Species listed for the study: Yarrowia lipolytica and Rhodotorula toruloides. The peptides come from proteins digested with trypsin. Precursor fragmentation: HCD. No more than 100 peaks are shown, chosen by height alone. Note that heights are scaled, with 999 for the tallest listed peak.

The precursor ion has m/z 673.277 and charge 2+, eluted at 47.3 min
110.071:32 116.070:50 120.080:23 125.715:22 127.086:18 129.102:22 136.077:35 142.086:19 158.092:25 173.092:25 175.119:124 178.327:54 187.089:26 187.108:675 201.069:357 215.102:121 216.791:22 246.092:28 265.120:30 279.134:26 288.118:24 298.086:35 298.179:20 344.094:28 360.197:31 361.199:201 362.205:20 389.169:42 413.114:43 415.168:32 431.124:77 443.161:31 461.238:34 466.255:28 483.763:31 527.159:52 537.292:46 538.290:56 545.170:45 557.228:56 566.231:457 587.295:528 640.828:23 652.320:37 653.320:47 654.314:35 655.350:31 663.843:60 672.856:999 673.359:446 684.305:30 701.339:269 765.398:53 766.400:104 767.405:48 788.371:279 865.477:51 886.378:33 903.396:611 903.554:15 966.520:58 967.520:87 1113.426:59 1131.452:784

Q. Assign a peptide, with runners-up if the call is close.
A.
1) DVC(nem)DSNPEWR (99%)

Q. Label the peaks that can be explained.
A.
158.092	y(1)-NH3
175.119	y(1)
187.108	a(2)
215.102	b(2)
344.094	int C(nem)D
361.199	y(2)
362.205	y(2) 13C
413.114	int C(nem)DS-H2O
415.168	a(3)
431.124	int C(nem)DS
443.161	b(3)
545.170	int C(nem)DSN
557.228	y(8)-H2O++
566.231	y(8)++
587.295	y(4)
684.305	y(5)-NH3
701.339	y(5)
788.371	y(6)
886.378	y(7)-NH3
903.396	y(7)
1131.452	y(8)

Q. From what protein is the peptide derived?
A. UDP-glucose 4-epimerase (FGENESH: predicted gene_1.533, A0A0K3C7N3, Rhodotorula toruloides), residues 185 to 194.

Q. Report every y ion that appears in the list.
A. y1, y2, y4, y5, y6, y7 and y8.

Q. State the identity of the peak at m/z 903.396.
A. Peak at m/z 903.396, assigned y(7): the last 7 residues (DSNPEWR), charge 1+.

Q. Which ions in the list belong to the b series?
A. b2 and b3.